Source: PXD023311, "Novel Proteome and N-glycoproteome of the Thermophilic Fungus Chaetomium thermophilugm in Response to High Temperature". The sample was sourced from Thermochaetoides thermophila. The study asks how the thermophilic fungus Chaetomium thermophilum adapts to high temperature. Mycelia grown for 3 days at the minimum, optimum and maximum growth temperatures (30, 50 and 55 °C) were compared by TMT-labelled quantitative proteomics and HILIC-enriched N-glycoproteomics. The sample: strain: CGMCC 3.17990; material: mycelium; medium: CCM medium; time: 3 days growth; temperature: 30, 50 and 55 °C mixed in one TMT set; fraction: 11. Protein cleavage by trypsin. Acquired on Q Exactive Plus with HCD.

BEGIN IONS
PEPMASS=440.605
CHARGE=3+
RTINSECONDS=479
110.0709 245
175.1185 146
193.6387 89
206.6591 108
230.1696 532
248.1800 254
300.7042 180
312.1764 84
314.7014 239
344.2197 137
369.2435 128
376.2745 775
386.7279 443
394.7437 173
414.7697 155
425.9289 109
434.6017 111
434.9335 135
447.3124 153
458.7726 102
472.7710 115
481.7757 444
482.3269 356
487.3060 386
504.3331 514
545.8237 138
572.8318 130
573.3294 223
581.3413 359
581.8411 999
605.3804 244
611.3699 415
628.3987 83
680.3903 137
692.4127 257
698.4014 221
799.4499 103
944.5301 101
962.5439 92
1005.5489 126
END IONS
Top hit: [TMT6plex]-RIESTQK[TMT6plex] (confidence 99%)
Monoisotopic mass: 1318.7974 Da; Bonds covered: 5 of 6; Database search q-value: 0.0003; Species: Chaetomium thermophilum; Neutral mass: 1318.793 Da; Order taken from the database: I2-E3
Ion assignments:
* 376.2745 = y1
* 230.1696 = whole tag
* 504.3331 = y2
* 611.3699 = b3-NH3
* 487.3060 = y2-NH3
* 482.3269 = b2-NH3
* 692.4127 = y4
* 605.3804 = y3
* 314.7014 = b3^2
* 698.4014 = b4-NH3
* 434.9335 = precursor-NH3^3
* 472.7710 = b6^2
* 434.6017 = precursor-H2O^3
* 799.4499 = b5-NH3
* 458.7726 = y6-H2O^2
* 944.5301 = b6
* 193.6387 = b1^2
* 628.3987 = b3